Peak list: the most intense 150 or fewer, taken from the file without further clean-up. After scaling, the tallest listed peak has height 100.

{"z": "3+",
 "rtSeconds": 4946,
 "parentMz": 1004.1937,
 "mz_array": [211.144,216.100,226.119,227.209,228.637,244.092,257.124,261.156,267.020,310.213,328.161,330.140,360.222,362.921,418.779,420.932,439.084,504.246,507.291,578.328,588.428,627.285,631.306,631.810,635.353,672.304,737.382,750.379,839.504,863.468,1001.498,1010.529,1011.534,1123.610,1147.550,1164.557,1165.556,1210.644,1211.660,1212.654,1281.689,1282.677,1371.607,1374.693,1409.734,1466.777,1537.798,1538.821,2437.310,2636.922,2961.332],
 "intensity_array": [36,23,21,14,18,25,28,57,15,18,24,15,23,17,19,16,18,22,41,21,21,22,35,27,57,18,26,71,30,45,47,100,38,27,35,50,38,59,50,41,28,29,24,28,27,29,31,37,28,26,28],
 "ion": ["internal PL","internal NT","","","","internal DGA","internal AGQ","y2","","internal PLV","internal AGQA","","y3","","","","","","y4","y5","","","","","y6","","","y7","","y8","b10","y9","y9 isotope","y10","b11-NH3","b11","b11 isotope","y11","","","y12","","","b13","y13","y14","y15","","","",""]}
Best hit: LVANSVNTSDYPLVAGQASIFLDGAFVNK (99%)
Chemical formula: C136H212N34O43 | Share of listed intensity explained: 62% | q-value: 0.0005 | Neutral mass: 3009.559 Da | Order taken from the database: L1-D10, P12-L13, N28-K29

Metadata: The proteins had been digested by trypsin. Frag. method: HCD.